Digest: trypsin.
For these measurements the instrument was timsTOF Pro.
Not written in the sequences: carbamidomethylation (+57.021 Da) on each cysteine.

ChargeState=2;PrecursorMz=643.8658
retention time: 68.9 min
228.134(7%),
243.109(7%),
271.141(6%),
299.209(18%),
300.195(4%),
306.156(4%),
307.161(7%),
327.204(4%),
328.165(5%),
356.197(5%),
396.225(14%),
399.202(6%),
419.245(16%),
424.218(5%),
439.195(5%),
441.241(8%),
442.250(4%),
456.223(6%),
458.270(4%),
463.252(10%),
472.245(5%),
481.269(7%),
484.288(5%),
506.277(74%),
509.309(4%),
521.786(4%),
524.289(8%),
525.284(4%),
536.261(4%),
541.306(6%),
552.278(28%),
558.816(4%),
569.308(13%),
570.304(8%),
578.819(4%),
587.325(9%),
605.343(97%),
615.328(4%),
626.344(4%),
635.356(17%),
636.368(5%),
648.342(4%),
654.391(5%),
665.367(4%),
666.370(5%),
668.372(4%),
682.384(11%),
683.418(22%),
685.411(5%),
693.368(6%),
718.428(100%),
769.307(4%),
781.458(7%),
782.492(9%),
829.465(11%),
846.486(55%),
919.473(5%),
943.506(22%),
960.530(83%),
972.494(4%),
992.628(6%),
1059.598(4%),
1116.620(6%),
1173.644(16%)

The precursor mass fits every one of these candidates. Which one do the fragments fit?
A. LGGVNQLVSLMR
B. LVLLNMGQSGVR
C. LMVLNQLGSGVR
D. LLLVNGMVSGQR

Which one? A, LGGVNQLVSLMR. b and y ions matched to peaks: 18 for A, 2 for B, 2 for C and 2 for D.

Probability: 99%
Ion assignments: 228.134 is b(3), 243.109 is NQ internal, 271.141 is GVN internal, 299.209 is a(4), 300.195 is LVS internal, 306.156 is y(2), 327.204 is b(4), 399.202 is GVNQ internal, 419.245 is y(3), 424.218 is b(5)-NH3, 441.241 is b(5), 506.277 is y(4), 521.786 is y(9)-NH3++, 541.306 is a(6), 552.278 is b(6)-NH3, 558.816 is y(10)++, 569.308 is b(6), 578.819 is y(11)-NH3++, 587.325 is y(11)++, 605.343 is y(5), 635.356 is parent-NH3++, 654.391 is a(7), 665.367 is b(7)-NH3, 682.384 is b(7), 718.428 is y(6), 781.458 is b(8), 829.465 is y(7)-NH3, 846.486 is y(7), 943.506 is y(8)-NH3, 960.530 is y(8), 1059.598 is y(9), 1116.620 is y(10), 1173.644 is y(11)